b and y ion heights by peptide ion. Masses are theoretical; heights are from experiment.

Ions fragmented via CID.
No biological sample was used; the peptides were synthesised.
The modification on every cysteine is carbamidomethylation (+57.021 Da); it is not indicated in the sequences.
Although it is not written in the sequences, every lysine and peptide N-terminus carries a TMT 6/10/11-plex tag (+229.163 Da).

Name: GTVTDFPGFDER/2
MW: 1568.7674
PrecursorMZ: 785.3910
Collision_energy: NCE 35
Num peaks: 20
287.192 3 b1
304.162 27 y2
360.669 1 y6^2+
388.239 4 b2
487.308 4 b3
588.355 8 b4
623.278 4 y5
703.382 100 b5
720.331 12 y6
850.451 22 b6
867.400 84 y7
947.504 1 b7
982.427 8 y8
1004.525 2 b8
1083.474 5 y9
1151.593 3 b9
1182.543 2 y10
1266.620 45 b10
1283.590 1 y11
1395.663 6 b11

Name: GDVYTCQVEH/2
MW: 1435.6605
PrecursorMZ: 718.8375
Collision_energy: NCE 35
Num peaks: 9
285.119 12 y2
402.219 6 b2
664.350 18 b4
672.277 12 y5
765.398 35 b5
925.429 18 b6
1053.487 35 b7
1152.556 59 b8
1281.598 100 b9

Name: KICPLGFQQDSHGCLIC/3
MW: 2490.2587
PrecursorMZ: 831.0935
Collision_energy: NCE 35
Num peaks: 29
292.133 8 y2
430.775 24 b3^2+
479.301 4 b4^2+
535.843 32 b5^2+
564.354 20 b6^2+
565.247 8 y4
587.428 8 b1
622.269 8 y5
637.888 28 b7^2+
700.512 8 b2
701.918 32 b8^2+
759.328 12 y6
765.947 36 b9^2+
816.369 4 y14^2+
823.460 20 b10^2+
846.360 16 y7
860.543 8 b3
866.976 48 b11^2+
935.506 52 b12^2+
961.387 8 y8
964.017 24 b13^2+
1044.032 32 b14^2+
1070.680 4 b5
1100.574 80 b15^2+
1127.701 4 b6
1157.116 100 b16^2+
1274.770 8 b7
1421.594 8 y12
1631.730 4 y14

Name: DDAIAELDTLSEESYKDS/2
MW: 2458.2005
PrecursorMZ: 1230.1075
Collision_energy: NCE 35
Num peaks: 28
345.197 2 b1
460.224 41 b2
531.261 23 b3
578.335 8 y3
644.345 32 b4
715.382 23 b5
741.398 8 y4
828.430 21 y5
844.425 46 b6
957.473 39 y6
1000.499 1 y16^2+
1072.536 73 b8
1086.515 10 y7
1120.073 25 b16^2+
1173.547 55 y8
1177.586 100 b17^2+
1286.631 25 y9
1373.700 5 b11
1387.679 62 y10
1502.706 32 y11
1615.790 22 y12
1631.785 9 b13
1718.817 3 b14
1744.833 12 y13
1815.870 21 y14
1881.880 2 b15
1928.954 5 y15
1999.991 11 y16

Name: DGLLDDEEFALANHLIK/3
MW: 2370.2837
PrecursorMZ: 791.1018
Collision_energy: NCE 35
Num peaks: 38
245.184 2 y2^2+
345.197 41 b1
370.255 8 y4^2+
376.276 52 y1
402.219 2 b2
427.276 3 y5^2+
462.795 5 y6^2+
489.360 76 y2
515.303 8 b3
519.337 11 y7^2+
554.856 5 y8^2+
602.444 54 y3
628.387 22 b4
692.911 8 y10^2+
739.503 31 y4
743.414 20 b5
757.432 20 y11^2+
814.946 12 y12^2+
853.546 35 y5
858.441 20 b6
872.459 7 y13^2+
885.431 25 b14^2+
924.583 34 y6
929.001 6 y14^2+
941.973 54 b15^2+
985.543 2 y15^2+
987.483 14 b7
998.515 22 b16^2+
1014.054 100 y16^2+
1037.667 10 y7
1108.704 26 y8
1116.526 44 b8
1255.772 3 y9
1263.594 8 b9
1334.631 17 b10
1447.715 11 b11
1518.753 5 b12
1632.795 9 b13

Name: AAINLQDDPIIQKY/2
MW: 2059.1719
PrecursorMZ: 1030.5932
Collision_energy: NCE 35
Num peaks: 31
301.207 2 b1
372.244 6 b2
485.328 13 b3
539.339 4 y2
599.371 16 b4
610.840 1 y8^2+
667.398 15 y3
674.869 2 y9^2+
712.456 16 b5
731.411 1 y10^2+
780.482 11 y4
788.433 5 y11^2+
840.514 18 b6
844.975 5 y12^2+
880.493 5 y13^2+
893.566 7 y5
940.056 30 b13^2+
955.541 43 b7
990.619 100 y6
1070.568 82 b8
1105.646 32 y7
1167.621 1 b9
1220.672 13 y8
1280.705 7 b10
1348.731 13 y9
1393.789 13 b11
1461.815 9 y10
1521.847 6 b12
1575.858 20 y11
1688.942 7 y12
1759.979 5 y13